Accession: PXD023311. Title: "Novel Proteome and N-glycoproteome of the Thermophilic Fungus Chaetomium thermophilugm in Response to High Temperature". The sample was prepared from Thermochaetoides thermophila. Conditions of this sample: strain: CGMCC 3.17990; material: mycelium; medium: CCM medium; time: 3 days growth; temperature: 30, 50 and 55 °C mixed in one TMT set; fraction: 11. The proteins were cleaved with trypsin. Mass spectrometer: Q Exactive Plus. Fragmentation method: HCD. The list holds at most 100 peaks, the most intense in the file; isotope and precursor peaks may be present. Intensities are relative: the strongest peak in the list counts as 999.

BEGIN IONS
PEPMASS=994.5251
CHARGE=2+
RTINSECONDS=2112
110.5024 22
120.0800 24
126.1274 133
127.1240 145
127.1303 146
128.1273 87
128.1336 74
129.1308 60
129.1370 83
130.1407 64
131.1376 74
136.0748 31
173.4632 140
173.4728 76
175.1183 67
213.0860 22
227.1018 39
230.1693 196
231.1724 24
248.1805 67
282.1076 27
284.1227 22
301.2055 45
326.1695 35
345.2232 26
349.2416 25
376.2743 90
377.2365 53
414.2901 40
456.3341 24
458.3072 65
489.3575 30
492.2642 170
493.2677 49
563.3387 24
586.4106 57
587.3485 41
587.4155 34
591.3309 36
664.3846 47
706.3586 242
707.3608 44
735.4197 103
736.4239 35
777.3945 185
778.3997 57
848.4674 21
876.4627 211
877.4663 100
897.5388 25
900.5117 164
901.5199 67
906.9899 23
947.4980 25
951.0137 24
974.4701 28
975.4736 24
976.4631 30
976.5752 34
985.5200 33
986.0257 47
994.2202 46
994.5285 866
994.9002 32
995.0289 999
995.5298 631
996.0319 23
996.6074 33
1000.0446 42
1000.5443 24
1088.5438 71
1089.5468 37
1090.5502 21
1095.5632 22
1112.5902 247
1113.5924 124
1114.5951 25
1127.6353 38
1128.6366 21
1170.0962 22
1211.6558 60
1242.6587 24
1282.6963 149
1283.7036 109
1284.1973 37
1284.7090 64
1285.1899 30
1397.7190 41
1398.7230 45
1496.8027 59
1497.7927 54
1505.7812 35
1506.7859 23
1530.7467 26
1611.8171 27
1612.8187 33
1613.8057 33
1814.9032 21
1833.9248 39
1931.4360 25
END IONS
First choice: (tmt)-FDVDAVPDLAQ(deam)ELGIR, probability 95%
Chemical formula: C86[13C]4H143N20[15N]O29 | Source protein: Thioredoxin (CTHT_0037020, G0S7P1) | Protein positions: 59-74 | Species: Chaetomium thermophilum
Peak labels: 120.0800 -> F immonium | 126.1274 -> reporter ion | 127.1240 -> reporter ion | 127.1303 -> reporter ion | 128.1273 -> reporter ion | 128.1336 -> reporter ion | 129.1308 -> reporter ion | 129.1370 -> reporter ion | 130.1407 -> reporter ion | 131.1376 -> reporter ion | 175.1183 -> y1 | 213.0860 -> internal PD | 230.1693 -> whole tag | 231.1724 -> whole tag M+1 | 326.1695 -> internal PDL | 345.2232 -> y3 | 349.2416 -> a1 | 377.2365 -> b1 | 458.3072 -> y4 | 492.2642 -> b2 | 493.2677 -> b2 M+1 | 563.3387 -> a3 | 587.3485 -> y5 | 591.3309 -> b3 | 706.3586 -> b4 | 707.3608 -> b4 M+1 | 777.3945 -> b5 | 778.3997 -> b5 M+1 | 848.4674 -> a6 | 876.4627 -> b6 | 877.4663 -> b6 M+1 | 900.5117 -> y8 | 901.5199 -> y8 M+1 | 985.5200 -> precursor-H2O++ | 986.0257 -> precursor-H2O++ M+1 | 994.5285 -> precursor++ | 995.0289 -> precursor++ M+1 | 995.5298 -> precursor++ M+2 | 996.0319 -> precursor++ M+3 | 1088.5438 -> b8 | 1089.5468 -> b8 M+1 | 1090.5502 -> b8 M+2 | 1095.5632 -> y10-NH3 | 1112.5902 -> y10 | 1113.5924 -> y10 M+1 | 1114.5951 -> y10 M+2 | 1211.6558 -> y11 | 1282.6963 -> y12 | 1283.7036 -> y12 M+1 | 1284.7090 -> y12 M+2 | 1397.7190 -> y13 | 1398.7230 -> y13 M+1 | 1496.8027 -> y14 | 1530.7467 -> b12 | 1611.8171 -> y15 | 1612.8187 -> y15 M+1